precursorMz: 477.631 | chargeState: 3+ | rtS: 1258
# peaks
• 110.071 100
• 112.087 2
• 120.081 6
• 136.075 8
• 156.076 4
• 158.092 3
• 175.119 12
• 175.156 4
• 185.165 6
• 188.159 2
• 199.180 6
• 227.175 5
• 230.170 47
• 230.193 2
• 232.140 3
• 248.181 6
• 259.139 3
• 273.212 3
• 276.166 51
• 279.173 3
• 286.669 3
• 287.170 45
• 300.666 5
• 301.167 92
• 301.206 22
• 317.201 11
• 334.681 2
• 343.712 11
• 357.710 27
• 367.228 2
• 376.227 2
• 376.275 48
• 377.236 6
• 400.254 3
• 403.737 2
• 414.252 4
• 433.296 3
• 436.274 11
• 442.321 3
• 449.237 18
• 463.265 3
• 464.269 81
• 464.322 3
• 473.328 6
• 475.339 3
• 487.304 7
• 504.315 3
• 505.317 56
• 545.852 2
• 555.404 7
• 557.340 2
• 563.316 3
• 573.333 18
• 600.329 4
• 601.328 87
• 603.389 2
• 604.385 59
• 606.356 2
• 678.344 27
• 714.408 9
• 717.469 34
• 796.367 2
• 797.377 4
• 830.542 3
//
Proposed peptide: (tmt)-AYHLLVEK(tmt) (confidence 99%)
Elemental formula: C62[13C]8H113N13[15N]2O16 | Calculated monoisotopic mass: 1429.8699 Da | Matched intensity: 71% | Bond coverage: 7 of 7 | Observed mass: 1429.871 Da
Peaks accounted for:
| m/z | ion |
|---|---|
| 110.07 | imm. H |
| 136.08 | imm. Y |
| 199.18 | LL-CO internal |
| 227.18 | LL internal |
| 230.17 | whole tag |
| 273.21 | a_1 |
| 301.17 | b_3(2+) |
| 301.21 | b_1 |
| 357.71 | b_4(2+) |
| 376.28 | y_1 |
| 414.25 | b_5(2+) |
| 436.27 | a_2 |
| 464.27 | b_2 |
| 487.30 | y_2-H2O |
| 505.32 | y_2 |
| 573.33 | a_3 |
| 601.33 | b_3 |
| 604.39 | y_3 |
| 714.41 | b_4 |
| 717.47 | y_4 |

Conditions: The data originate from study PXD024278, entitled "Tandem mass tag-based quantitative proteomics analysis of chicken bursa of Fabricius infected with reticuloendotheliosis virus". Sample: Gallus gallus. The peptides come from proteins digested with trypsin. The spectra come from Q Exactive Plus, and fragmentation was by HCD.